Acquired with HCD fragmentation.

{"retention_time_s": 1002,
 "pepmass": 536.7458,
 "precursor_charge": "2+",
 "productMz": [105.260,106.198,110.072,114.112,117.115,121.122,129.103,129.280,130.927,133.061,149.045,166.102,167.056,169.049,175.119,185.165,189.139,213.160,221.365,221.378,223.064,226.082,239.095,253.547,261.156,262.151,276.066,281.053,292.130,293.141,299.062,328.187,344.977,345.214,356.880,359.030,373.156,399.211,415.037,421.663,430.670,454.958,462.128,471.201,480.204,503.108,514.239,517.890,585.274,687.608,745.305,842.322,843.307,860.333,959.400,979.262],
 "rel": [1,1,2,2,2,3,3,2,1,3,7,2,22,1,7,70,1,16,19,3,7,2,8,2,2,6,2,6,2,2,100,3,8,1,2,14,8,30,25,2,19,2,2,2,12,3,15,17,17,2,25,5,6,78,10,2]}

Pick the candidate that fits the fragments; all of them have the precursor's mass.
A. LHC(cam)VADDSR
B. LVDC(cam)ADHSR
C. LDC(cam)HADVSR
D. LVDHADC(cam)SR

Which one? B, LVDC(cam)ADHSR.

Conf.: confident, 99%
Peak labels: y7 at 860.333, a2 at 185.165, y3 at 399.211, y6 at 745.305, y7²⁺ at 430.670, y5 at 585.274, b2 at 213.160, y4 at 514.239, y8²⁺ at 480.204, y8 at 959.400, y6²⁺ at 373.156, y1 at 175.119, y2 at 262.151, y7-NH3 at 843.307, y7-H2O at 842.322, b3 at 328.187, y8-H2O²⁺ at 471.201, internal-DC(cam) at 276.066, y5²⁺ at 293.141, y7-H2O²⁺ at 421.663, Imm-H at 110.072, internal-DC(cam)AD at 462.128